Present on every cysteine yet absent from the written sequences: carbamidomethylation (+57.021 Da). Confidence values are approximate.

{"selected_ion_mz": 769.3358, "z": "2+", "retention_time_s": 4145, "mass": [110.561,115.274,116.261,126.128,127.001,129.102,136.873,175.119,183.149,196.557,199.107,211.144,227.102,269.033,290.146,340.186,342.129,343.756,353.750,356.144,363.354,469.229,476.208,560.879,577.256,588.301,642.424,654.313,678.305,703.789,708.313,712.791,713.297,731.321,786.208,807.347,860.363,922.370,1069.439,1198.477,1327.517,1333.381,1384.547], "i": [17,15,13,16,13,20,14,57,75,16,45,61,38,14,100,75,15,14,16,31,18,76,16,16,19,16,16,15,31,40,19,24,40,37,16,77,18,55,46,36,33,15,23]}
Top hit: LN(deam)EPFEETTADDR (firm, 98%)
PTMs: deamidation on N2
Precursor mass error: -0.6 ppm
Backbone bonds with an ion: 7 of 12
Taxon: Sparus aurata
Precursor neutral mass: 1536.657 Da
Ion assignments: 175.119 (y1); 290.146 (y2); 342.129 (N(deam)EP internal); 476.208 (y4); 577.256 (y5); 678.305 (y6); 703.789 (y12-H2O++); 712.791 (y12++); 713.297 (y12++ 13C); 731.321 (b6); 807.347 (y7); 860.363 (b7)

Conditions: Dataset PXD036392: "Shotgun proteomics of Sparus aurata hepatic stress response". Material from Sparus aurata was analysed. Sample details: material: liver; trial: overcrowding; time: 54 days. Digestion was done with trypsin. Instrument | Q Exactive.